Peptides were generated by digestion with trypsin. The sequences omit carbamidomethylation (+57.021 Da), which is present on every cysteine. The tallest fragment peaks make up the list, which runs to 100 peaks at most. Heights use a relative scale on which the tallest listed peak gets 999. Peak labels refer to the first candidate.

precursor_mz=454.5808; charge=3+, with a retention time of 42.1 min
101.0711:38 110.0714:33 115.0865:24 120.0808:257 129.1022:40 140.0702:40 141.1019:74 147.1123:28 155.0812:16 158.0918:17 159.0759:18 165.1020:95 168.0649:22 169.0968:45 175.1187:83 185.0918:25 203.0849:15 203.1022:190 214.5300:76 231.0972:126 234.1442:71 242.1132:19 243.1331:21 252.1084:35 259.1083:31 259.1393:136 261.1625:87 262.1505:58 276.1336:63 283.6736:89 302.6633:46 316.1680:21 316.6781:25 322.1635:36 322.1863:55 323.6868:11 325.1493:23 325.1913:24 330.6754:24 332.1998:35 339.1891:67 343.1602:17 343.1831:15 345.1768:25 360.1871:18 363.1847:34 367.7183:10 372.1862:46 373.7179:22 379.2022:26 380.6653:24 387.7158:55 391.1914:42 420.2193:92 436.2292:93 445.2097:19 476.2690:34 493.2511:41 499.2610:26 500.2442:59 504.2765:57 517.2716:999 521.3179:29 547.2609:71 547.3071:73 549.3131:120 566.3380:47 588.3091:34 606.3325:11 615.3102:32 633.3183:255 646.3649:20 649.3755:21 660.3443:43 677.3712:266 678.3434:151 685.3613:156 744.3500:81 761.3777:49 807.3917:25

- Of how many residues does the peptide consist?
  Its length is 13 residues.

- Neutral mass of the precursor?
  1360.721 Da. Working: subtract the proton mass 1.00728 from the m/z, then multiply by 3.

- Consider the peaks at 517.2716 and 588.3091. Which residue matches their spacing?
  The gap equals 71.0375 and corresponds to alanine (A), which has a residue mass of 71.0371.

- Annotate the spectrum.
  101.0711  immonium Q
110.0714  immonium H
141.1019  int(PA-CO)
155.0812  int(PG)
158.0918  y_1-NH3+
169.0968  int(PA)
175.1187  y_1+
242.1132  int(PGS)
252.1084  int(HN)
259.1393  y_5++
322.1863  b_3+
330.6754  b_6-NH3++
339.1891  b_6++
343.1602  int(PGST)
343.1831  y_7++
379.2022  b_7-NH3++
387.7158  b_7++
420.2193  y_4+
436.2292  b_4+
493.2511  int(HNLQ)
499.2610  y_5-H2O+
500.2442  y_5-NH3+
517.2716  y_5+
521.3179  a_5+
549.3131  b_5+
588.3091  y_6+
649.3755  a_6+
660.3443  b_6-NH3+
677.3712  b_6+
685.3613  y_7+

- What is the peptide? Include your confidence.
  ALHNLQPAPGSTR (confidence 99%)

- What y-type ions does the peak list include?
  y1, y4, y5, y6 and y7.

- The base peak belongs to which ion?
  The peak at m/z 517.2716 is the ion y_5+, which here means the last 5 residues (PGSTR), charge 1+.

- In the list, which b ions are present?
  b3, b4, b5, b6 and b7.

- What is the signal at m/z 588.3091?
  You are looking at y_6+ at m/z 588.3091, which corresponds to the last 6 residues (APGSTR), charge 1+.